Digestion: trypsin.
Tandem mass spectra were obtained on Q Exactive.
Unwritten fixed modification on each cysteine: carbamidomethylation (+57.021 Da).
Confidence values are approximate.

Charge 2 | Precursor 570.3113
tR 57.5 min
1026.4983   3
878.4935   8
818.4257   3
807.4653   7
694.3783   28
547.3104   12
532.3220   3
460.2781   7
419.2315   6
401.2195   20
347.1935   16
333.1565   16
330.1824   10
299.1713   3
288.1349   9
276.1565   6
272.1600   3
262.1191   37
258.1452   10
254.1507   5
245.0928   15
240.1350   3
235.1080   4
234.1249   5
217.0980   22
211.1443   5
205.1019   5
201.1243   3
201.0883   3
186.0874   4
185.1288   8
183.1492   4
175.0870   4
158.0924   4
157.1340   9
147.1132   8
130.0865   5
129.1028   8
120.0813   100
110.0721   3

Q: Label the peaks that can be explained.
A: {"147.11": "y1 +K", "276.16": "y2 +E", "347.19": "y3 +A", "460.28": "y4 +L", "547.31": "y5 +S", "694.38": "y6 +F", "807.47": "y7 +I", "878.49": "y8 +A", "262.12": "b2 +FN", "333.16": "b3 +A", "129.10": "y1-H2O", "130.09": "y1-NH3", "258.15": "y2-H2O", "245.09": "b2-NH3", "234.12": "a2", "157.13": "int. AI-CO", "158.09": "int. NA-CO", "185.13": "int. AI", "186.09": "int. NA", "201.09": "int. AE", "201.12": "int. SL", "217.10": "int. FS-H2O", "235.11": "int. FS", "254.15": "int. SLA-H2O", "272.16": "int. SLA", "299.17": "int. NAI", "419.23": "int. AIFS", "120.08": "immonium F"}

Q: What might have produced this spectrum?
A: FNAIFSLAEK (0.99)

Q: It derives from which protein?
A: Methyl-accepting chemotaxis protein (TPE_1516, S6A413, Treponema pedis), residues 599 to 608.